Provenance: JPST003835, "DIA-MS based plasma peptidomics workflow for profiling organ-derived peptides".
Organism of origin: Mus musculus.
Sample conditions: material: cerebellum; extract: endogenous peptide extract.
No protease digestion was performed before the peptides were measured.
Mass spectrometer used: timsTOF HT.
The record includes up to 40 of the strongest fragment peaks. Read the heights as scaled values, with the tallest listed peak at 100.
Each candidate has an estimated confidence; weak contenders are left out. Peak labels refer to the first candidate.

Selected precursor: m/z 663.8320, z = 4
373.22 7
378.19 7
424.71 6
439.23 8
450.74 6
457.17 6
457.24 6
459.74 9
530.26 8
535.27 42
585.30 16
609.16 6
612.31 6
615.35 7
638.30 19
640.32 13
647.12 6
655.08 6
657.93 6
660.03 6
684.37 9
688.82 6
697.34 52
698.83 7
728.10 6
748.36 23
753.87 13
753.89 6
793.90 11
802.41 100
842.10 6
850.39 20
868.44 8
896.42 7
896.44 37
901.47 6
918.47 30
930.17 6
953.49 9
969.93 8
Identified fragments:
  638.30 y4
  850.39 y6
  640.32 y10^2
  697.34 y11^2
  753.87 y12^2
  802.41 y13^2
  535.27 y13^3
  896.44 y15^2
  457.24 b4
  585.30 b5
  748.36 b6
  918.47 b8
  459.74 b8^2
  688.82 y11-NH3^2
  793.90 y13-NH3^2
  439.23 b4-H2O
  450.74 b8-H2O^2
  373.22 internal PFK
Ranked matches:
- EKQAQYLGMPINGPFKPDHYRY (prob. 99%)
Elemental formula: C122H178N32O33S
Matched intensity: 74%
Cleavages seen: 11 of 21
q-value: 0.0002